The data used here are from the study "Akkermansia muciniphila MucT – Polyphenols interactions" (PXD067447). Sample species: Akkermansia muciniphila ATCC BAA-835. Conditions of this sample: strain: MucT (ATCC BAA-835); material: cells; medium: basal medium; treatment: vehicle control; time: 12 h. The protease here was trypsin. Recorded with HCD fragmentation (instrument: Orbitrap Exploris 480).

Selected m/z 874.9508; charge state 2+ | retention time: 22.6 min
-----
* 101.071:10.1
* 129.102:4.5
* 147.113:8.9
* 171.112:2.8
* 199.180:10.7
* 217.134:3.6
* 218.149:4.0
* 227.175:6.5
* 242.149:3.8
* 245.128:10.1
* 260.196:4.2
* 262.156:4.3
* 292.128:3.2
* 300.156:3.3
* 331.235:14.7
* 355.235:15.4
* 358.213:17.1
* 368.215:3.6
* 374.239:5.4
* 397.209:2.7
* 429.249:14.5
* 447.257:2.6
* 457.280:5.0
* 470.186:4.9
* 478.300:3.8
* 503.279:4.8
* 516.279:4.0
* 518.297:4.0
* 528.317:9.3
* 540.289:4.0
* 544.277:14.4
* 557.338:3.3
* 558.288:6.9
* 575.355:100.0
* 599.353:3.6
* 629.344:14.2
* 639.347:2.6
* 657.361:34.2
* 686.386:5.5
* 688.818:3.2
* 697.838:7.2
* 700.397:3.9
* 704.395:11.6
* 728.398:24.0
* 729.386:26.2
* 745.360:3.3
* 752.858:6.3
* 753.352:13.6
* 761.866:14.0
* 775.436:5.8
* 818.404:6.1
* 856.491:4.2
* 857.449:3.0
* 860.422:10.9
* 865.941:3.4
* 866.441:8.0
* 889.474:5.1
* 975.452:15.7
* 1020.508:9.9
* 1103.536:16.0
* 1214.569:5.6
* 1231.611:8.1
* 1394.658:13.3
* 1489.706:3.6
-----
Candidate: LLQYQKDMPEENIK
Conf.: 99%
Other candidates: none
Chemical formula: C77H125N19O25S | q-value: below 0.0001 | Protein: Uncharacterized protein (Amuc_0126, B2ULS6) | Protein positions: 532-545 | Protein's organism: Akkermansia muciniphila | Stretches of unproven order: P9-E10
Labelled peaks: 101.071 [imm(Q)], 129.102 [y1-H2O], 147.113 [y1], 199.180 [a2], 227.175 [b2], 260.196 [y2], 355.235 [b3], 374.239 [y3], 470.186 [internal PEEN], 503.279 [y4], 518.297 [b4], 688.818 [y11-H2O++], 697.838 [y11++], 729.386 [y6], 745.360 [b12++], 752.858 [y12-H2O++], 753.352 [y12-NH3++], 761.866 [y12++], 818.404 [y13++], 860.422 [y7], 865.941 [prec-H2O++], 866.441 [prec-NH3++], 889.474 [b7], 975.452 [y8], 1020.508 [b8], 1103.536 [y9], 1214.569 [y10-NH3], 1231.611 [y10], 1394.658 [y11], 1489.706 [b12]